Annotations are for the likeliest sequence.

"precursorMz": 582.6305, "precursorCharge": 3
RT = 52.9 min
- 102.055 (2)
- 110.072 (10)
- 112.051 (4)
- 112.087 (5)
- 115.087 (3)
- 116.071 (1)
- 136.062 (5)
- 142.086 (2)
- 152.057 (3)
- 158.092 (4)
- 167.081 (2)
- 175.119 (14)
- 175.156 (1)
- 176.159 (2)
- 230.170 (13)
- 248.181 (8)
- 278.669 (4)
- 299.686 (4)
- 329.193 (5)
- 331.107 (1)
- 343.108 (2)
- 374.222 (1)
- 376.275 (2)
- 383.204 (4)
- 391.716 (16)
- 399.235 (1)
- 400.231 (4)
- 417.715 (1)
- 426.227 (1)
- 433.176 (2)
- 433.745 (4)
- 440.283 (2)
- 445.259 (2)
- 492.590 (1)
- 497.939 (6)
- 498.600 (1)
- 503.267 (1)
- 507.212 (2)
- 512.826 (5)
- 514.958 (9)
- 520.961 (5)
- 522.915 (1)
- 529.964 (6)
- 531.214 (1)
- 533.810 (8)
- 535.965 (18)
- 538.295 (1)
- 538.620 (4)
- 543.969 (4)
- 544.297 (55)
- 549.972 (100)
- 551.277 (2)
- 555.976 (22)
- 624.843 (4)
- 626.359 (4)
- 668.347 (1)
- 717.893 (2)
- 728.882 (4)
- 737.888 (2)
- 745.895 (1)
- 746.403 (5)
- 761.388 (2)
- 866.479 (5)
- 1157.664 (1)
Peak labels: 102.055 imm. E, 112.087 imm. R-17, 158.092 y1-17, 175.119 y1, 230.170 intact tag, 278.669 y5^2+, 329.193 y3, 383.204 y4-17, 391.716 y7^2+, 399.235 b5^2+, 400.231 y4, 426.227 y8-98^2+, 433.745 b6-98^2+, 440.283 b2-17, 503.267 y10-98^2+, 549.972 p-98^3+, 624.843 b9-98^2+, 626.359 b3-17, 668.347 y6-17, 866.479 b6-98
Leading candidate: (tmt)-RAWPGS(ph)PERAPGR
Match probability: 99%
Alternatives: none found
Modifications: a TMT 6/10/11-plex tag on the N-terminus and phosphorylation on S6 | Share of listed intensity explained: 46% | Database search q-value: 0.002 | Protein: Voltage-dependent P/Q-type calcium channel subunit alpha-1A (Cacna1a, P97445) | Location: 862-874 | Taxon: Mus musculus

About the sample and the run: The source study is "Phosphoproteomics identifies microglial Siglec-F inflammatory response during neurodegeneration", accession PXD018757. The sample was prepared from Mus musculus. The sample: method: TMT labelled, phosphopeptide enrichment, LC-MS/MS. Proteolysis was carried out with trypsin. Spectra were acquired by HCD fragmentation.